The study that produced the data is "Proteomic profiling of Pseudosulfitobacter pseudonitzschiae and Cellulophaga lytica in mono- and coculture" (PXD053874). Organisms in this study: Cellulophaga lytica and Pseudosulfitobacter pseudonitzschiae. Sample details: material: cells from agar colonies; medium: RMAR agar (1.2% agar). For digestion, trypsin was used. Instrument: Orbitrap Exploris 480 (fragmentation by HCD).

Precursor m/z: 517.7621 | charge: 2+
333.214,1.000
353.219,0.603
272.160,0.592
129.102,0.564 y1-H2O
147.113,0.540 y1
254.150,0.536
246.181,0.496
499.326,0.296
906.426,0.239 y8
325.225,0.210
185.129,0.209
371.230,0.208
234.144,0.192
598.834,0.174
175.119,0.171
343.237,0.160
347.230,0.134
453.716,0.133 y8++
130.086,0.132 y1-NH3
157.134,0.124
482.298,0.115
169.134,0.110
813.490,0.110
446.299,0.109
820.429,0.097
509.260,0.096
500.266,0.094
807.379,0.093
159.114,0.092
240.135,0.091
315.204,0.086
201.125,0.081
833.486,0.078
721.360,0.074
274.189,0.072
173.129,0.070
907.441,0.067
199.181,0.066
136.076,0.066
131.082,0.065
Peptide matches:
* KPEGAEFEK, probability 0.90
Modifications: none
Formula: C46H71N11O16
Calculated monoisotopic mass: 1033.5080 Da
Error: +1.6 ppm
Matched intensity: 19%
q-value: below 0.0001
Precursor neutral mass: 1033.510 Da
Order taken from the database: P2-E8